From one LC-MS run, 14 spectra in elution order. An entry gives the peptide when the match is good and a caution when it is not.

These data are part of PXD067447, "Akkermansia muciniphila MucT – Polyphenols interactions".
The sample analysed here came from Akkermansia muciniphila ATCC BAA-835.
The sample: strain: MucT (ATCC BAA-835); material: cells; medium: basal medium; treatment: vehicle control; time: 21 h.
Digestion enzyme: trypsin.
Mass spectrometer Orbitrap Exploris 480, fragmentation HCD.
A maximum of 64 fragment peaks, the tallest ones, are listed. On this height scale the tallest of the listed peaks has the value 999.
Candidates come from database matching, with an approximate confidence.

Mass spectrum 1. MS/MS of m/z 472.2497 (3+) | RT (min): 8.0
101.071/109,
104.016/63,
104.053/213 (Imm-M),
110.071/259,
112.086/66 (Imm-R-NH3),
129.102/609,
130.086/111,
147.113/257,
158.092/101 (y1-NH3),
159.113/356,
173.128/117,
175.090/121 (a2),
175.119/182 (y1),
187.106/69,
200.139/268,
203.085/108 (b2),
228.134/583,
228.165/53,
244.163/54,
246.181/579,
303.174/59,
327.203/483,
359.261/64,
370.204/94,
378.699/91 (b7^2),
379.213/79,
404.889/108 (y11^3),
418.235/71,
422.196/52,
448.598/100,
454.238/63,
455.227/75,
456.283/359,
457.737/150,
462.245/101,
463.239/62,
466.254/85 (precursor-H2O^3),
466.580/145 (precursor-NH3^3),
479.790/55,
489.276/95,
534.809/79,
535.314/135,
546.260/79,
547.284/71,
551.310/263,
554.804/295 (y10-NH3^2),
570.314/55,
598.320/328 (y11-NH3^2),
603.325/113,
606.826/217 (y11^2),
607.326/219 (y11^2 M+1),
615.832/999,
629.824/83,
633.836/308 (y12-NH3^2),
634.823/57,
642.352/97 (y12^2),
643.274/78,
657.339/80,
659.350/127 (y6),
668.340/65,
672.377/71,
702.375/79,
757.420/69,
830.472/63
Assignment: MASPGRRPSVNSR
Est. probability: 50%

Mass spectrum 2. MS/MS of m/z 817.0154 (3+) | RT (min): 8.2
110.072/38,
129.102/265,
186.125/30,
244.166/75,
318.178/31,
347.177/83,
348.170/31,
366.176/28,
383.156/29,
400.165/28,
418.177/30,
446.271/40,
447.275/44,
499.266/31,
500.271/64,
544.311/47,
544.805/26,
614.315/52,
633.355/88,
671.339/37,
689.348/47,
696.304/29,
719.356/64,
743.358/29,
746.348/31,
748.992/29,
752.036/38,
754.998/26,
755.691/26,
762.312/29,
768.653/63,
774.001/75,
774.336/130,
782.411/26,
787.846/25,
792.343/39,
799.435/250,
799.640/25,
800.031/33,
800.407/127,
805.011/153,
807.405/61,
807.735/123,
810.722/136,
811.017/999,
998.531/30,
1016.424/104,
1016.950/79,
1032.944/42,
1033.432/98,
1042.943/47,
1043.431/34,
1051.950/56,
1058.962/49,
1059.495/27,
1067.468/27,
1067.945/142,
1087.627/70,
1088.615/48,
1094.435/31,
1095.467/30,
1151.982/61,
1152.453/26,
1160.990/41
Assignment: no confident match

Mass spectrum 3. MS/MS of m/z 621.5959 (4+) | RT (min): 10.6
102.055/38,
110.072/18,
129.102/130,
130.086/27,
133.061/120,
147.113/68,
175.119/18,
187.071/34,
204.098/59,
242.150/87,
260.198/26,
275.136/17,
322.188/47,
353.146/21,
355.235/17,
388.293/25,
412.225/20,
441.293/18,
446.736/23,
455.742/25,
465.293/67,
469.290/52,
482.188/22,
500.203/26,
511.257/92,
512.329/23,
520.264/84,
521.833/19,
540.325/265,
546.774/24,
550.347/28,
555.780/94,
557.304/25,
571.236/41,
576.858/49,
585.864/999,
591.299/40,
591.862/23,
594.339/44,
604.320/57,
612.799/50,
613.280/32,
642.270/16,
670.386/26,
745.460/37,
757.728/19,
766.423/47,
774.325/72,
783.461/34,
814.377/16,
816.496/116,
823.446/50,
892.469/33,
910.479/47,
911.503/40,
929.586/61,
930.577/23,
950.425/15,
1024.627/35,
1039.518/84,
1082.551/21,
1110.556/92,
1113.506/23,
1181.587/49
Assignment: not identified

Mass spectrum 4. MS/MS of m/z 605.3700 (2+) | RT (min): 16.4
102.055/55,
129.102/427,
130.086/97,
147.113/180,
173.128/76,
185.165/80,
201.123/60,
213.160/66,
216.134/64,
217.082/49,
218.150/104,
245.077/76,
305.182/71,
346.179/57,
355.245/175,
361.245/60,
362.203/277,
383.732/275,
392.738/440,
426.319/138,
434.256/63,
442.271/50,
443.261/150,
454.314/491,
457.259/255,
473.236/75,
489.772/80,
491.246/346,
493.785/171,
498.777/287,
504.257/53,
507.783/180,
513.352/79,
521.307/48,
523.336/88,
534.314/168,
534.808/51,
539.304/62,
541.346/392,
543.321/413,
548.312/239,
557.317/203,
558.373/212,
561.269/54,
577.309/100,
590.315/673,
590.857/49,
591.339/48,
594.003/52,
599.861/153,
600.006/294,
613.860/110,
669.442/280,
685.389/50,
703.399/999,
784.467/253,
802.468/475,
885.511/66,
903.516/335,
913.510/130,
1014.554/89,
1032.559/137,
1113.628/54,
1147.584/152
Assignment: no confident match
Part of the spectrum fits: RVVVSKDETVIVEGSAK (3+), giving y1 147.113, y2 218.150, y3 305.182, b3 355.245, y4 362.203, b4 454.314, y5 491.246, b5 541.346, y6 590.315, b6 669.442, y7 703.399, b7 784.467, y8 802.468, y9 903.516, b8 913.510, b9 1014.554, y10 1032.559, b10 1113.628, y11 1147.584

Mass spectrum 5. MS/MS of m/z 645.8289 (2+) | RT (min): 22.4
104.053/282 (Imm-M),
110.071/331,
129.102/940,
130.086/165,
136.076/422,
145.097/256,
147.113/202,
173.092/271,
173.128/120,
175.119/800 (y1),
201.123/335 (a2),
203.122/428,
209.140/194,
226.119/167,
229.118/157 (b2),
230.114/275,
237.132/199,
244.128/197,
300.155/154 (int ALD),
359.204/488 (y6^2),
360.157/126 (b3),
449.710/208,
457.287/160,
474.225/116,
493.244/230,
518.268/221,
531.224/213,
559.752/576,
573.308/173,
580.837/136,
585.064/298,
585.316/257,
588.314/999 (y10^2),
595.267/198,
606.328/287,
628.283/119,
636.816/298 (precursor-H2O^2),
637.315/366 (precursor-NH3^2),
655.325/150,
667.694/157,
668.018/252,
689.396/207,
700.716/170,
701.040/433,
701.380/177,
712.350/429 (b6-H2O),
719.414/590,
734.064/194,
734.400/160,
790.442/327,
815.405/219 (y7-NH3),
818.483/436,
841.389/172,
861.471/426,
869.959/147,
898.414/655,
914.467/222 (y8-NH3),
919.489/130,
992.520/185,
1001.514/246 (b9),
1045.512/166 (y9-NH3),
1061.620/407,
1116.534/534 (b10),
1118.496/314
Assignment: DLMVDRSALDR
Est. probability: 85%
Apparently also in the isolation window: MVDKVILGTGMK (2+), giving y1 147.113, y5 493.244, b5 573.308, y6 606.328, y7 719.414, y8 818.483

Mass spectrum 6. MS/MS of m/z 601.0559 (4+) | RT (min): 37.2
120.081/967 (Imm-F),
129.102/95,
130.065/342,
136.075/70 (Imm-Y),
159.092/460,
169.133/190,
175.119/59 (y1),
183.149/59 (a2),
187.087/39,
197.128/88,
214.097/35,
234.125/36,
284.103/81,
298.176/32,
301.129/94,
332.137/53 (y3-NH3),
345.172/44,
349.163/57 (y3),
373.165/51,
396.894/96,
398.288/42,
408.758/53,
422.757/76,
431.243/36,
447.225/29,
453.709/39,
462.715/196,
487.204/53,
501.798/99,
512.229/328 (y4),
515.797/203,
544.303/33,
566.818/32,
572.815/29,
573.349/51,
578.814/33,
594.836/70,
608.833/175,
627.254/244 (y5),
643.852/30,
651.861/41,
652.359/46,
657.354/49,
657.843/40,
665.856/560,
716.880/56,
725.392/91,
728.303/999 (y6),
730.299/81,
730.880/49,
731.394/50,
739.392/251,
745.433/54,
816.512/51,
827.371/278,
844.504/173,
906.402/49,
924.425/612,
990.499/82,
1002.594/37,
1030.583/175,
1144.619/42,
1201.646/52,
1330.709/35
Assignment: LPGRFYTQAQLK(+42.01)DLTDYCAR
Est. probability: 70%
Runners-up: (+42.01)-LPGRFYTQAQLKDLTDYCAR (confidence 20%)
The site of the modification is ambiguous.

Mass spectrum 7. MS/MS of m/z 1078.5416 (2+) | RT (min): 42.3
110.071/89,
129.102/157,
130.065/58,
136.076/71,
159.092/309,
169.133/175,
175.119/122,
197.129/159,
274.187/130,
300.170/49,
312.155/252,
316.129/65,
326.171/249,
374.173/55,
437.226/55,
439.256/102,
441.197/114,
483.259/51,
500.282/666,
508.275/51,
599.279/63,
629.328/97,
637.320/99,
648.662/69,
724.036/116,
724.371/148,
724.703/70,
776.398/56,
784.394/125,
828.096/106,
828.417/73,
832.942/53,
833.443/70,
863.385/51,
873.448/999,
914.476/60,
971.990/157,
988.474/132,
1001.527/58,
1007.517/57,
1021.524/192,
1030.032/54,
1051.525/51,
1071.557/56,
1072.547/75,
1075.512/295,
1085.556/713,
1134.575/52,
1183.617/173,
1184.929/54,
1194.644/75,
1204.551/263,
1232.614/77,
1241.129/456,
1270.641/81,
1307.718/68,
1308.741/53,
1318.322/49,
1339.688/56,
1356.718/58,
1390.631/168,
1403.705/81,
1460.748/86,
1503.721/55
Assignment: unidentified

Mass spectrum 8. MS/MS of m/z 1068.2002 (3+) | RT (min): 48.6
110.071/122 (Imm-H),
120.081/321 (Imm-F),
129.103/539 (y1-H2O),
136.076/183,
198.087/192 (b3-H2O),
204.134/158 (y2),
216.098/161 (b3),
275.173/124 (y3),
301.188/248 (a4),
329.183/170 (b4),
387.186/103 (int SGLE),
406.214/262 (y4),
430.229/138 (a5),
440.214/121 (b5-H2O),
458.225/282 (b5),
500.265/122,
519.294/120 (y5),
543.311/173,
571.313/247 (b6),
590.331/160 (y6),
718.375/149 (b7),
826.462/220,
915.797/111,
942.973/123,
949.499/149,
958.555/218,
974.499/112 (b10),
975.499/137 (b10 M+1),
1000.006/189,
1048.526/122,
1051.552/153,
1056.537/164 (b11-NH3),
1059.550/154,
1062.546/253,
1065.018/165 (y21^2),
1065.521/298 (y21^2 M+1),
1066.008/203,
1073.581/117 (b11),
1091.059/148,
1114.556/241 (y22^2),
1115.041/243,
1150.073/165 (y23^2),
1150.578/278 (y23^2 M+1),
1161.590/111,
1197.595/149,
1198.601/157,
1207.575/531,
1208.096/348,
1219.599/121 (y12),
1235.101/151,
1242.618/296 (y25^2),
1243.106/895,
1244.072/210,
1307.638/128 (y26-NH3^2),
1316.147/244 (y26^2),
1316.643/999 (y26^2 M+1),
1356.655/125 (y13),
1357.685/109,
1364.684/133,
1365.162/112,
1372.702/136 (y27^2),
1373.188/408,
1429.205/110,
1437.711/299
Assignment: ASGLELFANAVMNGGGLKDHSNDELAAIMAGK picked at isotope +1
Est. probability: 90%

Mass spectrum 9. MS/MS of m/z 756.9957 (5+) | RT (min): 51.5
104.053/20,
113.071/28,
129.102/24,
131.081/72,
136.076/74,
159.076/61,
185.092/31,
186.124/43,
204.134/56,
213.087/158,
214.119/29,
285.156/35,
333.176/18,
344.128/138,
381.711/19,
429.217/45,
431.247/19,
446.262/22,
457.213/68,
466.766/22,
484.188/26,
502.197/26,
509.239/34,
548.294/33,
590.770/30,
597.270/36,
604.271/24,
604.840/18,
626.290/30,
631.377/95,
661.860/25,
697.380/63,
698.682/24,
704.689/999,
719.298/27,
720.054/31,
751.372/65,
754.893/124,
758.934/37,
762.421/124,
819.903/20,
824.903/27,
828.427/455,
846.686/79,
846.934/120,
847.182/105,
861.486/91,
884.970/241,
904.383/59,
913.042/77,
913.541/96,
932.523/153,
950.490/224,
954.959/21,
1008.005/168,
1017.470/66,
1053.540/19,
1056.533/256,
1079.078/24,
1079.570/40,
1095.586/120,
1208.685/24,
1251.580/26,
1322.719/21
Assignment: unassigned
Part of the spectrum fits: GTPDMLFDANLYAVMGKLEGK (3+), giving b2 159.076, y2 204.134, y3 333.176, y4 446.262, b5 502.197, y6 631.377, y7 762.421, y8 861.486, y9 932.523, y10 1095.586, y12 1322.719

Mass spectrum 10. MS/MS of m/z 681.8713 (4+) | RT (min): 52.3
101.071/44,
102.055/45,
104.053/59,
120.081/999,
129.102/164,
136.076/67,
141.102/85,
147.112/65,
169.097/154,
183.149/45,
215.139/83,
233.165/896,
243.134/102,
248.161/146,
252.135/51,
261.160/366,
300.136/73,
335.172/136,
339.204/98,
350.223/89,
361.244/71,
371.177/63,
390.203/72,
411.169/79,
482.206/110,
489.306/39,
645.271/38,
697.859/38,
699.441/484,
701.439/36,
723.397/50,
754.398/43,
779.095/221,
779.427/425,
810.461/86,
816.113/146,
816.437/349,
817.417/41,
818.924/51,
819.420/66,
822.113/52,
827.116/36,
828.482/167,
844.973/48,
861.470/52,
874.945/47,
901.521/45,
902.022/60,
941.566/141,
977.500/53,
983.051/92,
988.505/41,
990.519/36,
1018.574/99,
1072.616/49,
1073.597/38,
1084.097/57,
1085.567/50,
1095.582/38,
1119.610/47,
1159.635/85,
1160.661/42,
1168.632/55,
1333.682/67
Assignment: none found

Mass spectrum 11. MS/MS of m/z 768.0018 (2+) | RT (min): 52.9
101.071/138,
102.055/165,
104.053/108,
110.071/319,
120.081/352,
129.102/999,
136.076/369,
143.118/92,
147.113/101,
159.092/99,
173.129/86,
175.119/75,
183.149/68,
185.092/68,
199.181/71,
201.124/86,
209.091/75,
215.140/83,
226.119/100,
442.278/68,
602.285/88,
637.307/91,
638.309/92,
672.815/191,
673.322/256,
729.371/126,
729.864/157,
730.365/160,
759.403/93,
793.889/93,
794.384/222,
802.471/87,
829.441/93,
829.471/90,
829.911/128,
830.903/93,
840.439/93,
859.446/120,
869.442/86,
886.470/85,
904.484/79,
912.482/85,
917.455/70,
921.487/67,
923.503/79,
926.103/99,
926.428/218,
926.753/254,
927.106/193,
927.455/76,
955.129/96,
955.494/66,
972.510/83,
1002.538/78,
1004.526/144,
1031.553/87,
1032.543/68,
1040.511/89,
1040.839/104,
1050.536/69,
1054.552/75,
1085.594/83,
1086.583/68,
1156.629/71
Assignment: none found

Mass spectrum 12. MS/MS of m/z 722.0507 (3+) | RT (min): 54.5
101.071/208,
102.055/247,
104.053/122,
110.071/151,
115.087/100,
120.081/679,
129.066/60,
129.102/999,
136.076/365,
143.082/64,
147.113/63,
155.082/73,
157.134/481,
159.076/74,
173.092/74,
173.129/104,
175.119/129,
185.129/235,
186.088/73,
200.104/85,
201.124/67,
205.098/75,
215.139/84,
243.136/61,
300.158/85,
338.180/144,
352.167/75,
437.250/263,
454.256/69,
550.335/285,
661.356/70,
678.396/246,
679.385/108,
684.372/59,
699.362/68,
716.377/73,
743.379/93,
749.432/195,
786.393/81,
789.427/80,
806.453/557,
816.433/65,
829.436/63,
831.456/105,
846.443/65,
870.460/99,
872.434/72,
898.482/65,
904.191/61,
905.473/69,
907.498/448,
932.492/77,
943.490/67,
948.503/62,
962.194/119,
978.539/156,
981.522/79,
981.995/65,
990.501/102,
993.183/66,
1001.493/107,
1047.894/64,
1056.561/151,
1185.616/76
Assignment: unassigned
Part of the spectrum fits: AIDTLKLEGDEATGAQIVYR (3+), giving y1 175.119, b2 185.129, b3 300.158, y2 338.180, y3 437.250, y4 550.335, y5 678.396, y6 749.432, y7 806.453, y8 907.498, y9 978.539, b10 1056.561

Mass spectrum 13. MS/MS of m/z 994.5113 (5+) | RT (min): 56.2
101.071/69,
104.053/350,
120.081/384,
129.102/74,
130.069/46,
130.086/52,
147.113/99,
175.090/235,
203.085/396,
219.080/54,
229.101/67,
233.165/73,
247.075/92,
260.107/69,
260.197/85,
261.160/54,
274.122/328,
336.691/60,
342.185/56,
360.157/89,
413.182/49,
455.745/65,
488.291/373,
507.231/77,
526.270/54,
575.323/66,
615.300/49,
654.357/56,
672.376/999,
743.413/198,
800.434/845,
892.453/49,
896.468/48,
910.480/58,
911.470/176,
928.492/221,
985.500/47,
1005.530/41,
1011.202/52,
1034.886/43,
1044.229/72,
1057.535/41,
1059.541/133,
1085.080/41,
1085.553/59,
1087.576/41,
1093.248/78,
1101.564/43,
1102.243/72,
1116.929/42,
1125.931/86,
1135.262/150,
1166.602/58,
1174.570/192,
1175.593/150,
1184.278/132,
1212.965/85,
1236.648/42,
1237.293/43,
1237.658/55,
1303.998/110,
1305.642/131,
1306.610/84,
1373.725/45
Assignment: unassigned

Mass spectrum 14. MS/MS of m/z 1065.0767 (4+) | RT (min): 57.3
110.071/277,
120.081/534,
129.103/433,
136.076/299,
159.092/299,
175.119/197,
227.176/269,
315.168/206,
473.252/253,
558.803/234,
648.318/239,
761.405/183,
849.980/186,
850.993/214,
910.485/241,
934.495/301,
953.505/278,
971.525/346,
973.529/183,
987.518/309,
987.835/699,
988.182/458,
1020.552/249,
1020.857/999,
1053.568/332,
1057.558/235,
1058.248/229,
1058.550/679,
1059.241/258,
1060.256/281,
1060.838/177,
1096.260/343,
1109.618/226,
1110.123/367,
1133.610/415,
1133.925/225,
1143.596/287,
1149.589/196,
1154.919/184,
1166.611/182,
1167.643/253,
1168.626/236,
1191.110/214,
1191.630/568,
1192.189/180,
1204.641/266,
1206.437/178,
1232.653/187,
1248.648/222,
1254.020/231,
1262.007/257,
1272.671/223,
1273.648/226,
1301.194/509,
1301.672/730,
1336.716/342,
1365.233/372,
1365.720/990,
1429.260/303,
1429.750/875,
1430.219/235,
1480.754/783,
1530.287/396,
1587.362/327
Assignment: no reliable match